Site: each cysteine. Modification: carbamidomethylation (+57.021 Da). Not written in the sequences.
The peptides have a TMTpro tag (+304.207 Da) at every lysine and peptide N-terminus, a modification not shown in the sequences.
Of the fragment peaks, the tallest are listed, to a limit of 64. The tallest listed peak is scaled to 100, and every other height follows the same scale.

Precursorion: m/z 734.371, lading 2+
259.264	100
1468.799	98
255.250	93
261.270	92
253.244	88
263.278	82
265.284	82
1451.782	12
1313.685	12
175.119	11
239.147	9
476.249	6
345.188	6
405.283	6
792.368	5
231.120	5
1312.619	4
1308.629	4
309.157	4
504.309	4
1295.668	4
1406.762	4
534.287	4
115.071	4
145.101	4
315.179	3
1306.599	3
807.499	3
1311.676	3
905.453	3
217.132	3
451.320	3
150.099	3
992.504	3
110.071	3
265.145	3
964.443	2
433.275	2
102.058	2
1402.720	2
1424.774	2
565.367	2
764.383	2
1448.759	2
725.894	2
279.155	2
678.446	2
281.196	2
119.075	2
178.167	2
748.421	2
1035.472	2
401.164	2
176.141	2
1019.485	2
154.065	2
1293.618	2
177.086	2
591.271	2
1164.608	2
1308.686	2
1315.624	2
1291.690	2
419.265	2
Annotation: 175.119 [y1], 476.249 [y4], 591.271 [y5], 964.443 [y8], 1035.472 [y9], 433.275 [b1], 504.309 [b2], 748.421 [b4], 992.504 [b6], 1164.608 [b8], 1293.618 [b9], 405.283 [a1]
Sequences that fit:
1. QAPFEDTAER: strong
Modifications: only the fixed ones | Chemical formula: C57[13C]7H99N15[15N]2O22 | Monoisotopic mass: 1466.7326 Da | Matched intensity: 5% | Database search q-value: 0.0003 | Measured neutral mass: 1466.727 Da | Order not fixed by the main ion series: P3-F4, T7-A8

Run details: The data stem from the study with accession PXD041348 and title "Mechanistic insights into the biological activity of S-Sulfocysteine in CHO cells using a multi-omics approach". Species: Cricetulus griseus. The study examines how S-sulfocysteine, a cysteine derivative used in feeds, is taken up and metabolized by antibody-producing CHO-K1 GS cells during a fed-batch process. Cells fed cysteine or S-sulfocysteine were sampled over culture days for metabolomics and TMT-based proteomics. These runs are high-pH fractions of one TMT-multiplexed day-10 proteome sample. Conditions of this sample: run type: fraction series; strain: CHO-K1 GS; material: cells; extract: tryptic peptides, high pH reversed-phase fraction; fraction: fraction 1. The digest was prepared with trypsin. Data were collected on timsTOF Pro.